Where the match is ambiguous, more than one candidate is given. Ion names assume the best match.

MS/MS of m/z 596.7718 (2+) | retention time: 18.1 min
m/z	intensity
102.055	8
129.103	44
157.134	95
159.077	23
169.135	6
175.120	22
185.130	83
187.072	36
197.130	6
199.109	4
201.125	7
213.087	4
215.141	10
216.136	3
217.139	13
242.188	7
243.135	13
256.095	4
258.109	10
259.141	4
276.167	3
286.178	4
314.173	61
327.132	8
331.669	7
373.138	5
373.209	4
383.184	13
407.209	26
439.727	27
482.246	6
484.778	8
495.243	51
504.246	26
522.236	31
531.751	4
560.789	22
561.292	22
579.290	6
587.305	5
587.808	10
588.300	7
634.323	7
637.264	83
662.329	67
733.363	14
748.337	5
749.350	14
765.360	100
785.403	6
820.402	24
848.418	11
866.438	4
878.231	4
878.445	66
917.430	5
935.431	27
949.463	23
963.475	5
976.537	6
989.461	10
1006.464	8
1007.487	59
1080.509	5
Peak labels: a2 at 159.077 | y1 at 175.120 | b2 at 187.072 | b3 at 258.109 | y6++ at 331.669 | b4 at 373.138 | y6 at 662.329 | y7 at 733.363 | y8 at 820.402 | y9 at 935.431 | y10 at 1006.464
Best hit: DAADSAPAFGDR - 0.99
Molecular formula: C49H73N15O20
Calculated mass: 1191.5156 Da
Error: +11.2 ppm
Bond coverage: 6 of 11
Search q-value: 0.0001
Observed mass: 1191.529 Da
Order not shown by the fragments: D1-A2, P7-D11
Likely also present: ALELKDDMTR (2+), giving b2 at 185.130 | y2 at 276.167 | b3 at 314.173 | y3 at 407.209 | y4 at 522.236 | y5 at 637.264 | y6 at 765.360 | y7 at 878.445 | y8 at 1007.487

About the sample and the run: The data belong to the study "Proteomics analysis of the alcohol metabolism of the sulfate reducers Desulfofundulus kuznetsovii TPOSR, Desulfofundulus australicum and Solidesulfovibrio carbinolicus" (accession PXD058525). Sample conditions: material: cells; genotype: wild type; treatment: electron donor: methanol; dose: 20 mM; medium: sulfate basal medium with cobalt and vitamin B12; time: mid-exponential phase. Protein cleavage by trypsin. Fragmentation by HCD; spectra measured on Orbitrap Exploris 480.